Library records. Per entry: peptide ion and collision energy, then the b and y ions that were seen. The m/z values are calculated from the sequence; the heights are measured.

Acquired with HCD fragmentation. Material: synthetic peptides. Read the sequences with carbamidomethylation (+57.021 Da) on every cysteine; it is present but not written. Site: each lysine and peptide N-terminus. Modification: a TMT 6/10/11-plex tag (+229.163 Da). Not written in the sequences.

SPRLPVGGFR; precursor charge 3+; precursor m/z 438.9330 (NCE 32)
175.119	32	y1
285.682	77	b3++
316.679	18	y6++
317.202	32	b1
342.224	6	b4++
373.221	1	y7++
379.209	5	y3
390.750	2	b5++
436.230	72	y4
440.284	42	b6++
468.795	8	b7++
497.306	42	b8++
499.798	13	y9++
535.299	37	y5
570.840	26	b9++
632.352	100	y6
745.436	23	y7
993.604	4	b8

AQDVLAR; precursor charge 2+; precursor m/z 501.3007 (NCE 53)
175.119	50	y1
246.156	7	y2
301.207	19	b1
359.240	6	y3
429.266	20	b2
458.309	21	y4
544.293	100	b3
573.336	2	y5
643.361	9	b4
756.445	1	b5

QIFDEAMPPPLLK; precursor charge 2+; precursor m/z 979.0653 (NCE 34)
358.229	36	b1
376.276	29	y1
447.305	4	y6++
471.313	24	b2
489.360	13	y2
602.444	2	y3
618.381	10	b3
699.497	17	y4
733.408	30	b4
796.549	28	y5
862.451	20	b5
893.602	100	y6
933.488	42	b6
1024.643	8	y7
1064.528	43	b7
1095.680	3	y8
1161.581	3	b8
1224.722	4	y9
1339.749	2	y10
1486.818	2	y11

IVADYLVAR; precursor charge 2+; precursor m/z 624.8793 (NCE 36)
175.119	58	y1
246.156	8	y2
343.254	51	b1
345.224	9	y3
442.323	22	b2
458.309	4	y4
513.360	12	b3
621.372	100	y5
628.387	93	b4
736.399	7	y6
791.450	53	b5
807.436	17	y7
904.534	42	b6
906.504	42	y8
1003.603	14	b7
1074.640	10	b8

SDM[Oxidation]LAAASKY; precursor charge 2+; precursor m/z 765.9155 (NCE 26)
317.202	17	b1
432.229	100	b2
539.339	17	y2
579.265	12	b3
626.371	34	y3
675.379	83	b9++
697.408	42	y4
763.386	32	b5
768.445	52	y5
834.423	19	b6
839.482	44	y6
905.460	18	b7
952.567	19	y7
992.492	5	b8
1099.602	40	y8
1214.629	10	y9

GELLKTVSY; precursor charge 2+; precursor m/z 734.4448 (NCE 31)
269.113	4	y2
287.192	8	b1
416.234	20	b2
500.334	35	b5++
529.318	18	b3
550.858	58	b6++
600.392	100	b7++
642.402	19	b4
643.908	79	b8++
826.487	21	y5
939.571	16	y6
1052.655	21	y7
1181.698	6	y8

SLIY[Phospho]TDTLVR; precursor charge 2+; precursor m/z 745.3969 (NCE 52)
175.119	100	y1
274.187	15	y2
317.202	91	b1
387.271	12	y3
430.286	86	b2
488.319	37	y4
543.370	56	b3
603.346	3	y5
704.394	1	y6
786.400	9	b4
1002.475	6	b6

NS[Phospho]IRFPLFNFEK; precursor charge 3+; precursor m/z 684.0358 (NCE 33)
253.163	2	y2++
326.697	2	y3++
344.213	10	b1
376.276	30	y1
383.718	2	y4++
390.702	80	b4++
457.253	2	y5++
464.236	39	b5++
505.318	28	y2
511.211	23	b2
512.763	5	b6++
562.321	9	y7++
569.305	17	b7++
635.855	9	y8++
642.839	20	b8++
652.387	37	y3
699.860	18	b9++
713.906	29	y9++
766.430	25	y4
770.448	100	y10++
773.394	5	b10++
780.397	5	b4
837.916	5	b11++
853.947	2	y11++
913.498	15	y5
927.465	3	b5
1026.582	3	y6
1123.635	21	y7
1270.703	12	y8

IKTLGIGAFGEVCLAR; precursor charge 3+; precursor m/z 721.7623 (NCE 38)
175.119	33	y1
246.156	5	y2
343.254	16	b1
350.760	16	b2++
359.240	7	y3
401.284	45	b3++
457.826	44	b4++
486.336	100	b5++
519.271	13	y4
542.878	35	b6++
571.389	78	b7++
606.908	60	b8++
618.339	29	y5
680.442	24	b9++
700.512	4	b2
708.953	27	b10++
747.382	7	y6
773.474	56	b11++
801.560	5	b3
804.403	35	y7
823.008	16	b12++
903.023	5	b13++
911.016	16	y15++
914.644	2	b4
951.472	20	y8
959.565	2	b14++
971.665	11	b5
995.084	5	b15++
1022.509	9	y9
1079.530	38	y10
1084.749	2	b6
1192.614	5	y11
1212.808	2	b8
1249.636	18	y12
1362.720	4	y13
1463.767	4	y14